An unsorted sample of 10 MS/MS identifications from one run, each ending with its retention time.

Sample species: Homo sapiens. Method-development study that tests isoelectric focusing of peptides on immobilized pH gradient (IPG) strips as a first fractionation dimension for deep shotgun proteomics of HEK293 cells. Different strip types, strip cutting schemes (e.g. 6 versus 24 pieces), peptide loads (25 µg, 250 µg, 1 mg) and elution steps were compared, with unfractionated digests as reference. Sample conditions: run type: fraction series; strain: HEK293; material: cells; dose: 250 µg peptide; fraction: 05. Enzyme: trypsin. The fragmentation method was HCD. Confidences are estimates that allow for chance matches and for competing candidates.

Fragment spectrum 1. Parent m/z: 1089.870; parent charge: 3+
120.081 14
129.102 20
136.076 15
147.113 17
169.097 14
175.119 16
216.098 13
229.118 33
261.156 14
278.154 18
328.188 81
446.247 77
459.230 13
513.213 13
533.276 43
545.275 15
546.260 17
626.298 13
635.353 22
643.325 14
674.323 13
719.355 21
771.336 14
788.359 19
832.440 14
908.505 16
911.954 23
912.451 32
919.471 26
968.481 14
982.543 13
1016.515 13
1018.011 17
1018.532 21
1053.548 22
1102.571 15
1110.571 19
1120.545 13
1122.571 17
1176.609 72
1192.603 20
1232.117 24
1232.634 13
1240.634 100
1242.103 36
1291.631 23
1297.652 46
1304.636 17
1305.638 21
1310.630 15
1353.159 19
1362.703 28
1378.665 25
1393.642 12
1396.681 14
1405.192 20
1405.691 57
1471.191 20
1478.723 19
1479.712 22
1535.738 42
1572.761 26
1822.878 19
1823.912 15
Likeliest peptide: LDVMSQNPYNAVIHLGHSN[+0.9840]GTVSLWSPAMK
Conf.: firm
Peaks accounted for: 129.102 y1-H2O, 136.076 imm(Y), 147.113 y1, 169.097 internal PA, 216.098 internal SQ, 229.118 b2, 278.154 y2, 328.188 b3, 446.247 y4, 459.230 b4, 533.276 y5, 545.275 internal PYNAV, 546.260 b5, 674.323 b6, 719.355 y6, 771.336 b7-NH3, 788.359 b7, 832.440 y7, 911.954 y17(2+), 912.451 y17(2+) 13C, 919.471 y8, 968.481 y18(2+), 1018.011 y19(2+), 1018.532 y9, 1053.548 y20(2+), 1102.571 y10-NH3, 1110.571 y21(2+), 1176.609 y11, 1232.117 y23-NH3(2+), 1240.634 y23(2+), 1291.631 y12, 1297.652 y24(2+), 1353.159 y25-NH3(2+), 1378.665 y13, 1396.681 y26-NH3(2+), 1405.192 y26(2+), 1405.691 y26(2+) 13C, 1572.761 y15, 1822.878 y17
tR = 161.5 min

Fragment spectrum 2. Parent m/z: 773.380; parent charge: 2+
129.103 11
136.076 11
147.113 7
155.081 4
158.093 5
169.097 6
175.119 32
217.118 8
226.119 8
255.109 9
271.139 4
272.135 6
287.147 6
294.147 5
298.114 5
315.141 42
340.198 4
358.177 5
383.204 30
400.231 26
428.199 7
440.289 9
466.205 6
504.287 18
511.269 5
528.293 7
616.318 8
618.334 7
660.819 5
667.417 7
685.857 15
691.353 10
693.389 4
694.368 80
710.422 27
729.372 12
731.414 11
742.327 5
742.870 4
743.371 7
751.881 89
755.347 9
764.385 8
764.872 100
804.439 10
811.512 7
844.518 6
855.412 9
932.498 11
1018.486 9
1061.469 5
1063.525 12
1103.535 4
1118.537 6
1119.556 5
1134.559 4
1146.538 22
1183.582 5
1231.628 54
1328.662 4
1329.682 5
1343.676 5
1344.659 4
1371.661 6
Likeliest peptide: [+43.0058]-DRPAMQLYQPGAR
Conf.: firm
Peaks accounted for: 136.076 imm(Y), 155.081 internal PG, 158.093 y1-NH3, 169.097 internal PA, 175.119 y1, 226.119 internal QP, 287.147 a2, 298.114 b2-NH3, 315.141 b2, 383.204 y4-NH3, 400.231 y4, 428.199 internal PAMQ, 466.205 b4-NH3, 511.269 y5-NH3, 528.293 y5, 616.318 y11(2+), 685.857 y12-NH3(2+), 691.353 y6, 694.368 y12(2+), 742.327 b6, 764.385 precursor-H2O(2+), 764.872 precursor-NH3(2+), 804.439 y7, 855.412 b7, 932.498 y8, 1018.486 b8, 1063.525 y9, 1118.537 a9, 1146.538 b9, 1231.628 y11, 1371.661 b12
tR = 71.3 min

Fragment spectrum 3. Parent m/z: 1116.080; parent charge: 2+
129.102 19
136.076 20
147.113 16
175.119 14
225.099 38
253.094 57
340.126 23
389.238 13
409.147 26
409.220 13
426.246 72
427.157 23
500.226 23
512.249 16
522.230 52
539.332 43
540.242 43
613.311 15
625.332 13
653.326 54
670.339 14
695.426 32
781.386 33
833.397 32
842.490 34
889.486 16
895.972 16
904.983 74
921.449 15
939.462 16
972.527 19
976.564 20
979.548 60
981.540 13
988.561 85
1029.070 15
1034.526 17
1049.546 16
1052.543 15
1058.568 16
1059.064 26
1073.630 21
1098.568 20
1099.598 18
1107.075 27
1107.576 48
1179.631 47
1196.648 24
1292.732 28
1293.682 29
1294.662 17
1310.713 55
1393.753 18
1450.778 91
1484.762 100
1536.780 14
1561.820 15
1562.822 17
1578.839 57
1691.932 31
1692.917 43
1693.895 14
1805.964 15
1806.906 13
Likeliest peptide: DHSSLLQGTLAEHFGVLPGPR
Conf.: firm
Peaks accounted for: 175.119 y1, 225.099 a2, 253.094 b2, 340.126 b3, 409.147 b4-H2O, 409.220 y4-NH3, 426.246 y4, 427.157 b4, 512.249 a5, 522.230 b5-H2O, 539.332 y5, 540.242 b5, 625.332 a6, 653.326 b6, 695.426 y7, 781.386 b7, 842.490 y8, 921.449 b9-H2O, 939.462 b9, 979.548 y9, 1034.526 b10-H2O, 1052.543 b10, 1058.568 y20(2+), 1059.064 y20(2+) 13C, 1107.075 precursor-H2O(2+), 1107.576 precursor-NH3(2+), 1179.631 y11, 1393.753 y13, 1450.778 y14, 1561.820 y15-NH3, 1562.822 y15-NH3 13C, 1578.839 y15, 1691.932 y16
tR = 132.5 min

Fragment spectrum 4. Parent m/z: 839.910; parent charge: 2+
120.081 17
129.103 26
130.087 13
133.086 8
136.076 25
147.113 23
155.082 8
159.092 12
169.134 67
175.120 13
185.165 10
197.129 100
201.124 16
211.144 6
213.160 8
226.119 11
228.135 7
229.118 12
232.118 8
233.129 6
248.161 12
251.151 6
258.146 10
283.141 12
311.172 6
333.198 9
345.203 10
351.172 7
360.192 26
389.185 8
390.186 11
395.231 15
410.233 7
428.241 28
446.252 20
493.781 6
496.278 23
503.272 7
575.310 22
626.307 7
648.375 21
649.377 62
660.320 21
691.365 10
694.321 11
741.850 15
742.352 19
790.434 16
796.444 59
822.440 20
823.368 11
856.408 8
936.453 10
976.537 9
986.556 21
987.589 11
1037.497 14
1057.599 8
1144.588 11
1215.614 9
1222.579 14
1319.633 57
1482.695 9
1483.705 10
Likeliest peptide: PVYPGQTLQ[+0.9840]TEMWK
Conf.: firm
Peaks accounted for: 129.103 y1-H2O, 130.087 y1-NH3, 136.076 imm(Y), 147.113 y1, 159.092 imm(W), 169.134 a2, 197.129 b2, 283.141 internal PGQ, 360.192 b3, 660.320 y11(2+), 694.321 y5, 741.850 y12(2+), 742.352 y12(2+) 13C, 823.368 y6, 936.453 y7, 1037.497 y8, 1222.579 y10, 1319.633 y11, 1482.695 y12, 1483.705 y12 13C
tR = 117.3 min

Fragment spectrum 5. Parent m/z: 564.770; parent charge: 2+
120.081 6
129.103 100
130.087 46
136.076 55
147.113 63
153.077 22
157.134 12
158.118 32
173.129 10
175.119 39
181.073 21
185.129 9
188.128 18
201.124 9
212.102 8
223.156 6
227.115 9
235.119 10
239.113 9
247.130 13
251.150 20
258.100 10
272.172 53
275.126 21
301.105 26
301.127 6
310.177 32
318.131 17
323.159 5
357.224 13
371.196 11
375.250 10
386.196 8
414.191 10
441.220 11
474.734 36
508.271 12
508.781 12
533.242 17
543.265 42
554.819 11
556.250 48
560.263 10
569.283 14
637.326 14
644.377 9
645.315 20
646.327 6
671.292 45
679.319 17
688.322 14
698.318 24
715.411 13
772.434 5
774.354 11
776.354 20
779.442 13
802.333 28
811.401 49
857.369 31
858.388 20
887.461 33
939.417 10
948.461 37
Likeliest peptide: [+43.0058]-HHLEQMYK
Conf.: good
Peaks accounted for: 129.103 y1-H2O, 130.087 y1-NH3, 136.076 imm(Y), 147.113 y1, 153.077 a1, 181.073 b1, 223.156 internal HL-CO, 251.150 internal HL, 310.177 y2, 318.131 b2, 371.196 internal LEQ, 441.220 y3, 474.734 y7(2+), 556.250 precursor-NH3(2+), 560.263 b4, 569.283 y4, 671.292 b5-NH3, 688.322 b5, 698.318 y5, 802.333 b6-NH3, 811.401 y6, 948.461 y7
tR = 36.7 min

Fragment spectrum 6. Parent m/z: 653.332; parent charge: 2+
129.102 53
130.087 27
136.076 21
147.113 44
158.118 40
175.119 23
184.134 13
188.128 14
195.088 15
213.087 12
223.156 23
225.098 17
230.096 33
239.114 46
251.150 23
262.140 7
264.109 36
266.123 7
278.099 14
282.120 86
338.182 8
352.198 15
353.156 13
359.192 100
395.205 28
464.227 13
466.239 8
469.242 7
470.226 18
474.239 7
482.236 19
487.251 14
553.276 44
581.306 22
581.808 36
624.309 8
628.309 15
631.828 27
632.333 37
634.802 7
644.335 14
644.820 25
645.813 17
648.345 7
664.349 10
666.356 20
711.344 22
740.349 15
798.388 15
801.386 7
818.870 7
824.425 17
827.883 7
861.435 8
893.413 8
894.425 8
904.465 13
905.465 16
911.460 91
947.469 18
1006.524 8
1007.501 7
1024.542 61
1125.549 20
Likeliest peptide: [+43.0058]-THLSLSHQPDK
Conf.: firm
Peaks accounted for: 129.102 y1-H2O, 130.087 y1-NH3, 147.113 y1, 213.087 internal PD, 223.156 internal HL-CO, 225.098 internal SH, 251.150 internal HL, 262.140 y2, 264.109 b2-H2O, 266.123 internal HQ, 282.120 b2, 338.182 internal HLS, 353.156 internal SHQ, 359.192 y3, 395.205 b3, 464.227 b4-H2O, 466.239 internal LSHQ, 469.242 y4-H2O, 470.226 y4-NH3, 474.239 b8(2+), 482.236 b4, 487.251 y4, 581.306 y10(2+), 624.309 y5, 644.820 precursor-NH3(2+), 711.344 y6, 824.425 y7, 894.425 y8-NH3, 911.460 y8, 947.469 b8, 1006.524 y9-H2O, 1024.542 y9
tR = 37.9 min

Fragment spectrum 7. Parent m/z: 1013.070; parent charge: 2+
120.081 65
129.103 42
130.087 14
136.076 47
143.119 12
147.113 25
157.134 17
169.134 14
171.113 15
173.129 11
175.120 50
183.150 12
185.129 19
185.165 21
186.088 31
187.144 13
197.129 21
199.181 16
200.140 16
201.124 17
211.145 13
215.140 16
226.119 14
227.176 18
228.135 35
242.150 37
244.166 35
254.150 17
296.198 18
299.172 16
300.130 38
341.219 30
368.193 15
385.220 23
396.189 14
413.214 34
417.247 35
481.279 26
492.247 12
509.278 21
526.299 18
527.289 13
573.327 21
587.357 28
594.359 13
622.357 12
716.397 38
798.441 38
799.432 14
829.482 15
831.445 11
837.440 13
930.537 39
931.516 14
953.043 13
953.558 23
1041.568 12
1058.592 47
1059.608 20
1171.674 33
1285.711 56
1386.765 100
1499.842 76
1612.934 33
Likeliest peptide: GQNLLLTNLQTIQ[+0.9840]GILER
Conf.: firm
Peaks accounted for: 143.119 internal GI-CO, 171.113 internal GI, 175.120 y1, 186.088 b2, 187.144 internal LT-CO, 197.129 internal LT-H2O, 199.181 internal LL-CO, 200.140 internal NL-CO, 215.140 internal LT, 227.176 internal LL, 228.135 internal NL, 242.150 internal LQ, 300.130 b3, 341.219 internal NLL, 385.220 a4, 396.189 b4-NH3, 413.214 b4, 417.247 y3, 509.278 b5-NH3, 526.299 b5, 587.357 y5, 622.357 b6-NH3, 716.397 y6, 829.482 y7, 837.440 b8-NH3, 930.537 y8, 1041.568 y9-NH3, 1058.592 y9, 1171.674 y10, 1285.711 y11, 1386.765 y12, 1499.842 y13, 1612.934 y14
tR = 201.8 min

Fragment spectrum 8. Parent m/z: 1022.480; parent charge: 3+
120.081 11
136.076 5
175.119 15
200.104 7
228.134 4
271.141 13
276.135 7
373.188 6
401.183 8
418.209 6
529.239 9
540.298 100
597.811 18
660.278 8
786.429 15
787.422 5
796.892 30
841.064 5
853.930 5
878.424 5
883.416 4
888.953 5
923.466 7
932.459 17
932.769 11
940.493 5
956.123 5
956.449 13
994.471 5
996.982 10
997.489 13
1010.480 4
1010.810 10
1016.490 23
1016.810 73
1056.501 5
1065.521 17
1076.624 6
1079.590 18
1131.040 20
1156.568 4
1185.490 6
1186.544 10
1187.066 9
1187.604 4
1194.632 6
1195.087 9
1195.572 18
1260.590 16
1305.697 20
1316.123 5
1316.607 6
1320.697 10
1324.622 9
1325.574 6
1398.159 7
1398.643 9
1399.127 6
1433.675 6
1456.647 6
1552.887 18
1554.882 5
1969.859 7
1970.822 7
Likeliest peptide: QAAFQMQMHESALPWDDHRPQVTWR
Conf.: firm
Peaks accounted for: 120.081 imm(F), 175.119 y1, 200.104 b2, 228.134 internal QV, 271.141 b3, 276.135 internal FQ, 401.183 b4-NH3, 418.209 b4, 529.239 b5-NH3, 540.298 y8(2+), 597.811 y9(2+), 660.278 b6-NH3, 786.429 y6, 796.892 y12(2+), 888.953 y14(2+), 923.466 y15-H2O(2+), 956.123 y23(3+), 996.982 y16(2+), 997.489 y16(2+) 13C, 1016.810 precursor-NH3(3+), 1065.521 y17(2+), 1079.590 y8, 1131.040 y18(2+), 1185.490 b10-NH3, 1260.590 y20(2+), 1324.622 y21(2+), 1398.159 y22(2+), 1433.675 y23(2+), 1456.647 b13-NH3
tR = 114.8 min

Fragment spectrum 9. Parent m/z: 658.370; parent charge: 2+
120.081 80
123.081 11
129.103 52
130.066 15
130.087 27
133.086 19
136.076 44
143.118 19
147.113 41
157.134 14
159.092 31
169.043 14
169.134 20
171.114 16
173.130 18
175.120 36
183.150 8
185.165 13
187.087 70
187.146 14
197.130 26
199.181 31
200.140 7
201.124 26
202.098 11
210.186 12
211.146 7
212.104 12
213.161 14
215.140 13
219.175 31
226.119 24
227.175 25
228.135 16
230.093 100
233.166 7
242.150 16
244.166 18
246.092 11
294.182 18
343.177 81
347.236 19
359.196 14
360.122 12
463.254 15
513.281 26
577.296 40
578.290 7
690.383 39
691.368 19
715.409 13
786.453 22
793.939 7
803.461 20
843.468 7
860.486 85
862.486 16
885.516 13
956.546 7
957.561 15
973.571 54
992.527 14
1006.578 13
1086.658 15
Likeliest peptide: [+43.0058]-WLLGLLNSQTK
Conf.: firm
Peaks accounted for: 129.103 y1-H2O, 130.087 y1-NH3, 147.113 y1, 159.092 imm(W), 202.098 a1, 230.093 b1, 343.177 b2, 359.196 y3-NH3, 463.254 y4, 513.281 b4, 577.296 y5, 690.383 y6, 803.461 y7, 843.468 y8-NH3, 860.486 y8, 956.546 y9-NH3, 973.571 y9, 1086.658 y10
tR = 204.2 min

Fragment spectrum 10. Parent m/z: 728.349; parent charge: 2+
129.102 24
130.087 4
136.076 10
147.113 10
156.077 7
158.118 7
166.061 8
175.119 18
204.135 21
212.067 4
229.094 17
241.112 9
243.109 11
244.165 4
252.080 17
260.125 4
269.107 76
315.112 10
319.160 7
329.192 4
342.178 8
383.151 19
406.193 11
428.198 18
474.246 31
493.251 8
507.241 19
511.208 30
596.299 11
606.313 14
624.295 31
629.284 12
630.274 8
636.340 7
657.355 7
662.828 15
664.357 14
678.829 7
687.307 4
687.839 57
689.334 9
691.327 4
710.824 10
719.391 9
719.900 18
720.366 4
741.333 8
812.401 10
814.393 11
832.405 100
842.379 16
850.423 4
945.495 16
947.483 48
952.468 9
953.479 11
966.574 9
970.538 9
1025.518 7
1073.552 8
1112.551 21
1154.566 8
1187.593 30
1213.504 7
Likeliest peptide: MHNQIPQ[+0.9840]VTSDGK
Conf.: firm
Peaks accounted for: 129.102 y1-H2O, 130.087 y1-NH3, 147.113 y1, 204.135 y2, 241.112 a2, 243.109 internal NQ, 269.107 b2, 319.160 y3, 383.151 b3, 406.193 y4, 493.251 internal HNQI, 507.241 y5, 511.208 b4, 596.299 a5, 606.313 y6, 624.295 b5, 662.828 y12(2+), 814.393 y8-H2O, 832.405 y8, 945.495 y9, 1073.552 y10, 1187.593 y11
tR = 43.4 min